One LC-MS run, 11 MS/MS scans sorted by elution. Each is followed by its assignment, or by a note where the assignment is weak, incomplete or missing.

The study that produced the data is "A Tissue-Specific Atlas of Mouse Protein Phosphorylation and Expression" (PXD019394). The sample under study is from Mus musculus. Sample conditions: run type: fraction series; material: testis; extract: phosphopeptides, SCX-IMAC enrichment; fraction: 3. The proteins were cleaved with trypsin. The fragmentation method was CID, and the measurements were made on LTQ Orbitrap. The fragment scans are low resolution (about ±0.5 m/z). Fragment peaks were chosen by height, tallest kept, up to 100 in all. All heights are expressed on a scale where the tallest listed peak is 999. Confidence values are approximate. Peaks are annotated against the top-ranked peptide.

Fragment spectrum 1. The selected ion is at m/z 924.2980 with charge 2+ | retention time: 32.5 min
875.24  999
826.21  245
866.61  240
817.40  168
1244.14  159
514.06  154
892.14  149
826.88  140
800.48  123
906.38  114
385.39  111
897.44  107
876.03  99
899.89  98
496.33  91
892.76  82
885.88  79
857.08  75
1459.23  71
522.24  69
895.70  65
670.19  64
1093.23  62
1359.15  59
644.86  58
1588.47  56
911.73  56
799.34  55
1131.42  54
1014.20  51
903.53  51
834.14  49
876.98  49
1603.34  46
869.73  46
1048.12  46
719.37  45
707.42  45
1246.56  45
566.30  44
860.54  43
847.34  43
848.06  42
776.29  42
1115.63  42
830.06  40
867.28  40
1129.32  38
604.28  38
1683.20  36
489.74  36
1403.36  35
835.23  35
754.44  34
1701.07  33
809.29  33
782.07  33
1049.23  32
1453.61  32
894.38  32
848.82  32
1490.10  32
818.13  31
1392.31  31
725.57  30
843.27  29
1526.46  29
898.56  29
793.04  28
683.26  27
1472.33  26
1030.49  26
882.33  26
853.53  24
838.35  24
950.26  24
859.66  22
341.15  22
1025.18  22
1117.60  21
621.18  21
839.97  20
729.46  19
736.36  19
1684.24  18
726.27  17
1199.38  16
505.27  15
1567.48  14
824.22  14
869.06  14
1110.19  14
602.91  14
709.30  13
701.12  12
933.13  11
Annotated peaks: 1014.20 = y8+; 1129.32 = y9+; 1244.14 = y10+; 834.14 = b7+; 933.13 = b8+; 1048.12 = b9+; 1459.23 = b12+; 782.07 = y6-H2O+; 817.40 = y7-H3PO4+; 621.18 = b6-H3PO4+; 950.26 = b9-H3PO4+; 1490.10 = b13-H3PO4+; 1603.34 = b14-H3PO4+; 1683.20 = b14-H2O+; 875.24 = precursor-H3PO4++; 1049.23 = b9+ isotope; 1684.24 = b14-H2O+ isotope
Proposed peptide: SS(+79.97)M(+15.99)SDDDVDS(+79.97)EDELK
Match confidence: 45%
Not ruled out: SSM(+15.99)S(+79.97)DDDVDS(+79.97)EDELK [40%]; S(+79.97)SM(+15.99)SDDDVDS(+79.97)EDELK [15%]
Localization is not certain.

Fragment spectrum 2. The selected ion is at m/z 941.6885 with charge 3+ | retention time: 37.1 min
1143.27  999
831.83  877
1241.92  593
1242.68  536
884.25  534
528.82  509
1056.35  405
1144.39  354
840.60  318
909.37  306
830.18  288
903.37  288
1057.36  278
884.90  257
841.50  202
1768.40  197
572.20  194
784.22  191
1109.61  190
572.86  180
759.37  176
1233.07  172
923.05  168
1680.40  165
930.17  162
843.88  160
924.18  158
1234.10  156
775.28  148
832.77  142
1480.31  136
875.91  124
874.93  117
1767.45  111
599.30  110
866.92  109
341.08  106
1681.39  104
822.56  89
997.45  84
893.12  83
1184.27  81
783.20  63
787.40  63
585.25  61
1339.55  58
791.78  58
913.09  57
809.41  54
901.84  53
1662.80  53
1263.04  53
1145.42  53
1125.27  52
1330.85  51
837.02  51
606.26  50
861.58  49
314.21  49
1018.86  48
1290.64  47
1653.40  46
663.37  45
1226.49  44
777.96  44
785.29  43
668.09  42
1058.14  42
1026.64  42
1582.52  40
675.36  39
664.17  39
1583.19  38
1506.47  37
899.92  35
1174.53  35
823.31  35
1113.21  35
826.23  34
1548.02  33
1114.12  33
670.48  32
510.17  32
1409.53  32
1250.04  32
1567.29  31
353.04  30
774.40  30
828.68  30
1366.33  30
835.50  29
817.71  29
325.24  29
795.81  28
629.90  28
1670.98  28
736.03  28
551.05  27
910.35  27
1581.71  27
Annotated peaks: 599.30 = y4+; 759.37 = y5+; 830.18 = y6+; 1056.35 = y8+; 528.82 = y8++; 1143.27 = y9+; 572.20 = y9++; 1109.61 = y18++; 1241.92 = y21++; 341.08 = b4+; 606.26 = b7+; 1366.33 = b13+; 1480.31 = b14+; 1567.29 = b15+; 784.22 = b15++; 1680.40 = b16+; 840.60 = b16++; 1767.45 = b17+; 884.25 = b17++; 997.45 = b19++; 1125.27 = y9-H2O+; 1184.27 = y20-H2O++; 1233.07 = y21-H2O++; 775.28 = b15-H2O++; 1582.52 = b16-H3PO4+; 791.78 = b16-H3PO4++; 831.83 = b16-H2O++; 909.37 = precursor-H3PO4+++; 1057.36 = y8+ isotope; 1144.39 = y9+ isotope; 1681.39 = b16+ isotope
Proposed peptide: GGPEPPASS(+79.97)EM(+15.99)DDNSLSPEAC(+57.02)YEC(+57.02)K
Match confidence: 60%
Not ruled out: GGPEPPAS(+79.97)SEM(+15.99)DDNSLSPEAC(+57.02)YEC(+57.02)K [40%]
Localization is not certain.

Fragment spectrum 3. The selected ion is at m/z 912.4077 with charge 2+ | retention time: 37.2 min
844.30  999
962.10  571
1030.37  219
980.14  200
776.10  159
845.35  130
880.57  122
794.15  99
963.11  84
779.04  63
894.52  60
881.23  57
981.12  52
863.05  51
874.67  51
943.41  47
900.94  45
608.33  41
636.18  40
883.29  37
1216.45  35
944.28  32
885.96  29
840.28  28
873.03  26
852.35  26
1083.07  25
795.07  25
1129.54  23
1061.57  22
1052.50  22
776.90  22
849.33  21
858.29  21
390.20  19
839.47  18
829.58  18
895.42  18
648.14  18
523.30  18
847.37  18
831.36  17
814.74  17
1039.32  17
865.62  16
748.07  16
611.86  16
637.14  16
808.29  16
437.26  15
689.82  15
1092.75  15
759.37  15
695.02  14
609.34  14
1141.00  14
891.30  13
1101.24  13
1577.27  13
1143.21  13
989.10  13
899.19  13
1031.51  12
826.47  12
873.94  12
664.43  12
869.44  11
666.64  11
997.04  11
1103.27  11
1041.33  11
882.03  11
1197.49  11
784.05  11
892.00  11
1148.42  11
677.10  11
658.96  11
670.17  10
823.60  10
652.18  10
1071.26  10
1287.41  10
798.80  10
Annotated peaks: 844.30 = y8+; 943.41 = y9+; 1030.37 = y10+; 1129.54 = y11+; 1216.45 = y12+; 608.33 = b5+; 794.15 = b7+; 881.23 = b8+; 980.14 = b9+; 776.10 = b7-H2O+; 962.10 = b9-H2O+; 609.34 = b5+ isotope; 795.07 = b7+ isotope; 845.35 = y8+ isotope; 944.28 = y9+ isotope; 963.11 = b9-H2O+ isotope; 981.12 = b9+ isotope; 1031.51 = y10+ isotope
Proposed peptide: MQYNASVSVPDSSGPER
Match confidence: 90%

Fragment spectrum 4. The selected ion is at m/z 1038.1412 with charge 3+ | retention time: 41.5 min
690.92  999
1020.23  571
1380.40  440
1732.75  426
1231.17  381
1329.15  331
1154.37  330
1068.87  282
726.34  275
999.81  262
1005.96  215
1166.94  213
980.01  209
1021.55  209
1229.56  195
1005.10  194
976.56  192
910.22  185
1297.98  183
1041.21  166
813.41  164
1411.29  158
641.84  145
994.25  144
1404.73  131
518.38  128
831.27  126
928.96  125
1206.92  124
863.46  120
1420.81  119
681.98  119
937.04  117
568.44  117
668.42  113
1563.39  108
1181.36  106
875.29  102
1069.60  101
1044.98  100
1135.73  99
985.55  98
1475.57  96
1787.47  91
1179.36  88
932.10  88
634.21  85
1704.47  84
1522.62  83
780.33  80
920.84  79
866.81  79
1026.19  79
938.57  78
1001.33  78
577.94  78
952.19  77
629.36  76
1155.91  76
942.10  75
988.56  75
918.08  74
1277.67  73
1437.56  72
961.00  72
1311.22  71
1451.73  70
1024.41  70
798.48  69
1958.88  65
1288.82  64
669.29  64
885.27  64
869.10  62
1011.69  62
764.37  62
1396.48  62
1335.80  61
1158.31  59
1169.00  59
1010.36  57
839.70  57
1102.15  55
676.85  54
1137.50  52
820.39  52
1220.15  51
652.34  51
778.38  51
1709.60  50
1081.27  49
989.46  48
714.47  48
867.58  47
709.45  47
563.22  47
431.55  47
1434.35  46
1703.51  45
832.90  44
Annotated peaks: 518.38 = y4+; 1154.37 = y10+; 1380.40 = y12+; 690.92 = y12++; 726.34 = y13++; 1522.62 = y14+; 1068.87 = y20++; 1166.94 = y22++; 1231.17 = y23++; 1329.15 = y25++; 652.34 = b6+; 780.33 = b7+; 976.56 = b9+; 1229.56 = b12+; 1475.57 = b14+; 831.27 = b16++; 1732.75 = b17+; 866.81 = b17++; 1958.88 = b19+; 980.01 = b19++; 1297.98 = b25++; 641.84 = y12-H3PO4++; 1020.23 = y20-H3PO4++; 1069.60 = y21-H3PO4++; 634.21 = b6-H2O+; 1420.81 = b28-H3PO4++
Proposed peptide: (-17.03)-QSEQPVKPVGPVMDDAAPEDSAS(+79.97)PVSQQR
Match confidence: 90%

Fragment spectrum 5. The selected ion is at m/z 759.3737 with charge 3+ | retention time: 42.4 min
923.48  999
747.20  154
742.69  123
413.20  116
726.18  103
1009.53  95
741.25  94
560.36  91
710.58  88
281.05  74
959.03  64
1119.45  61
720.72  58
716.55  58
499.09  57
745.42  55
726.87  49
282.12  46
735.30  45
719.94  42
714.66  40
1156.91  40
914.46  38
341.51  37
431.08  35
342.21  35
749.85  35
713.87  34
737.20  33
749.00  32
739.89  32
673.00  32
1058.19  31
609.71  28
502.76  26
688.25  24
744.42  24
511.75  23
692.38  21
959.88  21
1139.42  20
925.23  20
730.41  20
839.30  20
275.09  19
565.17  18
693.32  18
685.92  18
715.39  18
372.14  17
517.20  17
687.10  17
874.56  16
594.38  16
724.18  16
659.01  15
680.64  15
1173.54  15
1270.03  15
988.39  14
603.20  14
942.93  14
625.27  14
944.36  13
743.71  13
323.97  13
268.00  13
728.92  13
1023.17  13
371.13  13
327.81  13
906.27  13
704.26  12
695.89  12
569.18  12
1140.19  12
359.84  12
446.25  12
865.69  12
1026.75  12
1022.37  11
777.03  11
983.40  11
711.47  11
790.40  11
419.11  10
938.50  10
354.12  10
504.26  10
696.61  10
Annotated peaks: 1119.45 = y10+; 609.71 = y11++; 923.48 = y18++; 959.03 = y19++; 1009.53 = y20++; 431.08 = b4+; 710.58 = y21-H2O+++; 342.21 = b3-H2O+; 413.20 = b4-H2O+; 560.36 = y10++ or y16+++
Proposed peptide: (+42.01)-SETAPAASSTLVPAPVEKPSS(+79.97)K
Match confidence: 50%
Not ruled out: (+42.01)-SETAPAASSTLVPAPVEKPS(+79.97)SK [50%]
Localization is not certain.

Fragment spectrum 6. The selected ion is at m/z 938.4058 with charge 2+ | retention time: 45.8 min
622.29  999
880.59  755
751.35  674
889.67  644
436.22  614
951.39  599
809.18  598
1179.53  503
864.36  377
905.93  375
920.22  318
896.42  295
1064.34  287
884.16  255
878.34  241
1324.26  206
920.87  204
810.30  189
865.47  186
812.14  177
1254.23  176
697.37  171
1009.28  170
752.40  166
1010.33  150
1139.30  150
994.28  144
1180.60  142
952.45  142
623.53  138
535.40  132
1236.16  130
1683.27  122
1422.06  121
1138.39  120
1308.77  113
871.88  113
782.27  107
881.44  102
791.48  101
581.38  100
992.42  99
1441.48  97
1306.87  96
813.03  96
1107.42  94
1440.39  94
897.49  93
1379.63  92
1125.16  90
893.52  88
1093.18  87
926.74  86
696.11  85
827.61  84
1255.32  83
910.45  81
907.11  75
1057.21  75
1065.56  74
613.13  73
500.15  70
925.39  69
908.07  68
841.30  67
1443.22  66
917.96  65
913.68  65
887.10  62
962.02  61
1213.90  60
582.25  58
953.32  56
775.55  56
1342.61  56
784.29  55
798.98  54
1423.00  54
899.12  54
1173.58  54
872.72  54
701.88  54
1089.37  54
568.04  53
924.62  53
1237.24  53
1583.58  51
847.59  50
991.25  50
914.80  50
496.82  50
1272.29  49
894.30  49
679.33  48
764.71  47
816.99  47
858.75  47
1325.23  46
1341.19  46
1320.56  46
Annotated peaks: 436.22 = y3+; 535.40 = y4+; 622.29 = y5+; 751.35 = y6+; 864.36 = y7+; 951.39 = y8+; 1064.34 = y9+; 1179.53 = y10+; 1308.77 = y11+; 1379.63 = y12+; 568.04 = b5+; 697.37 = b6+; 812.14 = b7+; 925.39 = b8+; 1440.39 = b13+; 782.27 = y14-H3PO4++; 679.33 = b6-H2O+; 994.28 = b9-H2O+; 1107.42 = b10-H2O+; 1342.61 = b13-H3PO4+; 784.29 = a7+; 889.67 = precursor-H3PO4++; 752.40 = y6+ isotope; 813.03 = b7+ isotope; 865.47 = y7+ isotope; 952.45 = y8+ isotope; 1180.60 = y10+ isotope; 1441.48 = b13+ isotope
Proposed peptide: LTS(+79.97)DAEDLSLESVC(+57.02)TR
Match confidence: 60%
Not ruled out: LT(+79.97)SDAEDLSLESVC(+57.02)TR [40%]
Localization is not certain.

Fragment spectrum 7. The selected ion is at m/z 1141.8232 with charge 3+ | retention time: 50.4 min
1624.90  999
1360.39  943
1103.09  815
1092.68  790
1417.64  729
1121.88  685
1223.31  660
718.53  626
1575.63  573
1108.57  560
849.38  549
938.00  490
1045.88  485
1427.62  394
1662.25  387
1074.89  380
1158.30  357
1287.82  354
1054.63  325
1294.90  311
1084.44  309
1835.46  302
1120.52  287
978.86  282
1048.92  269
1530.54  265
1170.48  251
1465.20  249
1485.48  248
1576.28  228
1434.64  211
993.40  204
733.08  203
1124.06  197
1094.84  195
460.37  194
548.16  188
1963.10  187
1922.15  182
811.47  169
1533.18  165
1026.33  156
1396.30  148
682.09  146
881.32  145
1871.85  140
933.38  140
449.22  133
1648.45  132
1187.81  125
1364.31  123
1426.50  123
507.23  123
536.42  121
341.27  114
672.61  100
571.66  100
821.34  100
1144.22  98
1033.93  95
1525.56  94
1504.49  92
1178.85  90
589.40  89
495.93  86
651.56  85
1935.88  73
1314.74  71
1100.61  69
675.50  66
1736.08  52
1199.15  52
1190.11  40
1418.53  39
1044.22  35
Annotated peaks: 589.40 = y5+; 849.38 = y7+; 1120.52 = y10+; 938.00 = y16++; 1045.88 = y18++; 1223.31 = y22++; 1485.48 = y28++; 341.27 = b4+; 1434.64 = b16+; 1575.63 = b31++; 1533.18 = y29-H2O++; 651.56 = a8+
Proposed peptide: LGGLLPAGGENGPEATDVS(+79.97)DEDEAAEMEDEAVR
Match confidence: 85%

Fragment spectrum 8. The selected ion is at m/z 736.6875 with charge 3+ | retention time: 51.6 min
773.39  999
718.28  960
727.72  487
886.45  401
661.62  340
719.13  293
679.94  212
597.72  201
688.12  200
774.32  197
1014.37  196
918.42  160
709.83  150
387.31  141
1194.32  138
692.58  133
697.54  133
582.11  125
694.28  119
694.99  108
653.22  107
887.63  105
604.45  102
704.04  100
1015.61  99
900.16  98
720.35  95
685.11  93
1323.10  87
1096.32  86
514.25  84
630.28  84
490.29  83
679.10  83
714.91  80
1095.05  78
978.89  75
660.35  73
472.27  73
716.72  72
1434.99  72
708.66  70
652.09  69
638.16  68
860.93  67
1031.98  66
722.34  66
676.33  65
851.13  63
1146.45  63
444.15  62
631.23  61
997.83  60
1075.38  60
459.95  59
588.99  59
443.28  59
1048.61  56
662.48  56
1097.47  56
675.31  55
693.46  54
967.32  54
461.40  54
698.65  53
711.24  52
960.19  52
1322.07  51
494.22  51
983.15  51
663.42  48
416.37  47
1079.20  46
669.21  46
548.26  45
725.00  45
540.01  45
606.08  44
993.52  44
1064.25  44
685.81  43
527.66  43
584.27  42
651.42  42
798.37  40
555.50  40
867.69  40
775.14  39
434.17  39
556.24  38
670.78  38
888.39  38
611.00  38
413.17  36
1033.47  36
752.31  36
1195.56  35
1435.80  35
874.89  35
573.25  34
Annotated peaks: 434.17 = y4+; 676.33 = y6+; 773.39 = y7+; 387.31 = y7++; 886.45 = y8+; 1014.37 = y9+; 679.10 = y12++; 638.16 = b6+; 752.31 = b7+; 851.13 = b8+; 1194.32 = b11+; 597.72 = b11++; 661.62 = b12++; 718.28 = b13++; 1096.32 = b11-H3PO4+; 704.04 = precursor-H3PO4+++; 774.32 = y7+ isotope; 887.63 = y8+ isotope; 1097.47 = b11-H3PO4+ isotope
Proposed peptide: ATS(+79.97)PSNNVDEVQIPEISLSK
Match confidence: 65%
Not ruled out: ATSPS(+79.97)NNVDEVQIPEISLSK [15%]; AT(+79.97)SPSNNVDEVQIPEISLSK [10%]
Localization is not certain.

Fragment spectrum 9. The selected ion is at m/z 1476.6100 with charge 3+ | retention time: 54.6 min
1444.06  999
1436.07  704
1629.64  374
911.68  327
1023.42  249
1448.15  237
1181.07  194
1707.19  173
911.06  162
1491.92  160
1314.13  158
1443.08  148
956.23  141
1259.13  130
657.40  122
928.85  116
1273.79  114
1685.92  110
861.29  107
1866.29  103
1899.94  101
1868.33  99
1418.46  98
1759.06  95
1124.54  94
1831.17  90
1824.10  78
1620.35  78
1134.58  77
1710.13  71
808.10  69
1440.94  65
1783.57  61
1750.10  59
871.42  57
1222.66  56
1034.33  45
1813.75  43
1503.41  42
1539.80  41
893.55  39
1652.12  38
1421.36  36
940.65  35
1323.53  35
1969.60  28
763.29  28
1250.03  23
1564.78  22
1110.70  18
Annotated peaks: 911.68 = y8+; 1110.70 = y10+; 871.42 = y16++; 928.85 = y17++; 1124.54 = y20++; 1181.07 = y21++; 1259.13 = y23++; 1323.53 = y24++; 1436.07 = y26++; 1629.64 = y29++; 1783.57 = b14+; 956.23 = b15++; 1034.33 = b17++; 1899.94 = b33++; 893.55 = y8-H2O+; 1250.03 = y23-H2O++; 1314.13 = y24-H2O++; 1491.92 = y27-H2O++; 1813.75 = b15-H3PO4+; 1969.60 = b17-H3PO4+; 1710.13 = b30-H3PO4++; 1750.10 = b30-H2O++; 1443.08 = y37+++ or b24-H2O++; 1759.06 = b30++ or b31-H3PO4++; 1444.06 = precursor-H3PO4+++
Proposed peptide: TS(+79.97)ES(+79.97)SEEFLEEEPEQGVIDFEDESGDKDAQPALETQPR
Match confidence: 25%
Not ruled out: TS(+79.97)ESS(+79.97)EEFLEEEPEQGVIDFEDESGDKDAQPALETQPR [20%]; TSES(+79.97)S(+79.97)EEFLEEEPEQGVIDFEDESGDKDAQPALETQPR [20%]; T(+79.97)SES(+79.97)SEEFLEEEPEQGVIDFEDESGDKDAQPALETQPR [5%]
Localization is not certain.

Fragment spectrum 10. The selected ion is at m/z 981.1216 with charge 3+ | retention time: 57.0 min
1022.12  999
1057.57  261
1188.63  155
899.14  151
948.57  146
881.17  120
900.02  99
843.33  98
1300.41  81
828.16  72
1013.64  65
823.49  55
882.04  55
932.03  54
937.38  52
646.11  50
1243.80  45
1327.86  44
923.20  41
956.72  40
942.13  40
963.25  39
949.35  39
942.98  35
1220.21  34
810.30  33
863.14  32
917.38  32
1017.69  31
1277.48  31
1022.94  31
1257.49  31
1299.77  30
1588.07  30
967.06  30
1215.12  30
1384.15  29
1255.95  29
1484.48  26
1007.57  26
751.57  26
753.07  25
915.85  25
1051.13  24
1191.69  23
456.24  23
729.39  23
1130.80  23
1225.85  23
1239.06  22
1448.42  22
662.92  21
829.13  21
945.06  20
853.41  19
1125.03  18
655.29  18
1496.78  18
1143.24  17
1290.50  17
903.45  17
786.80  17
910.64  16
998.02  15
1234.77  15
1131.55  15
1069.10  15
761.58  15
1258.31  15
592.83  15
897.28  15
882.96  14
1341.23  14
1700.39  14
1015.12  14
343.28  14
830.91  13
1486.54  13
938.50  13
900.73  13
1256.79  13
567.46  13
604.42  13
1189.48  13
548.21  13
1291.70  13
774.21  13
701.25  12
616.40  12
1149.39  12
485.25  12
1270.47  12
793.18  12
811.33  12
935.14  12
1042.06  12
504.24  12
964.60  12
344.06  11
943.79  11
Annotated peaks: 456.24 = y4+; 823.49 = y8+; 937.38 = y9+; 729.39 = y13++; 843.33 = y15++; 1022.12 = y18++; 1057.57 = y19++; 1188.63 = y21++; 828.16 = b7+; 899.14 = b8+; 1484.48 = b13+; 1300.41 = b23++; 1384.15 = b25++; 810.30 = b7-H2O+; 881.17 = b8-H2O+; 948.57 = precursor-H3PO4+++; 811.33 = b7-H2O+ isotope; 829.13 = b7+ isotope; 882.04 = b8-H2O+ isotope; 938.50 = y9+ isotope
Proposed peptide: SVTDYDFAPFLNNS(+79.97)PQQNPAAQLPAR
Match confidence: 99%

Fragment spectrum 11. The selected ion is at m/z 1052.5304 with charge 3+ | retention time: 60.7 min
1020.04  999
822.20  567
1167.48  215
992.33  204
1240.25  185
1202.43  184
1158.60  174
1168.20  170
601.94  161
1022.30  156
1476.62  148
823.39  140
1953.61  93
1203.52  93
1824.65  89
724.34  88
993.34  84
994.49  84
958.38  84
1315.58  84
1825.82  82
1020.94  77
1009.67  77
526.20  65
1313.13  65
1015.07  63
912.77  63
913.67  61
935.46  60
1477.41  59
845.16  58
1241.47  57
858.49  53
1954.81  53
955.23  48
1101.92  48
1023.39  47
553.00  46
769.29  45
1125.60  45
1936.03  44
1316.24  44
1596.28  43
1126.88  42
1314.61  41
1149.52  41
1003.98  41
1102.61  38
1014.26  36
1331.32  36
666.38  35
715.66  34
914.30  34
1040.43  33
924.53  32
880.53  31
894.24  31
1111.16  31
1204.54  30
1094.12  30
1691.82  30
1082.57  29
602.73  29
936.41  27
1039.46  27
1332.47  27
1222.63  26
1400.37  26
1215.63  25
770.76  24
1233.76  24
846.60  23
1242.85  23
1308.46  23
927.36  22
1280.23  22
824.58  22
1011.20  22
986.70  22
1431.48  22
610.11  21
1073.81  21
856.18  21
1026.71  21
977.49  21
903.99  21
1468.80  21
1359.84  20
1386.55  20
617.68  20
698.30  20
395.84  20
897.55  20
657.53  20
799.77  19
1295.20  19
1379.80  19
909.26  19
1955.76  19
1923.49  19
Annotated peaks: 822.20 = y7+; 935.46 = y8+; 992.33 = y9+; 1202.43 = y11+; 601.94 = y11++; 958.38 = y17++; 1015.07 = y18++; 698.30 = b8+; 769.29 = b9+; 856.18 = b10+; 927.36 = b11+; 1040.43 = b12+; 1240.25 = b14+; 1468.80 = b16+; 1824.65 = b19+; 1953.61 = b20+; 977.49 = b20++; 1082.57 = b22++; 1111.16 = b23++; 1167.48 = b24++; 1280.23 = b26++; 724.34 = y7-H3PO4+; 894.24 = y9-H3PO4+; 1009.67 = y19-H3PO4++; 1359.84 = y27-H3PO4++; 610.11 = b7-NH3+; 1022.30 = b12-H2O+; 1158.60 = b24-H2O++; 1315.58 = y25++ or b27++; 1020.04 = precursor-H3PO4+++; 823.39 = y7+ isotope; 936.41 = y8+ isotope; 993.34 = y9+ isotope; 1203.52 = y11+ isotope; 1825.82 = b19+ isotope
Proposed peptide: GPGQVSTAASALSLDLQEVEPLGLPQAS(+79.97)PSR
Match confidence: 80%
Not ruled out: GPGQVSTAASALSLDLQEVEPLGLPQASPS(+79.97)R [15%]
Localization is not certain.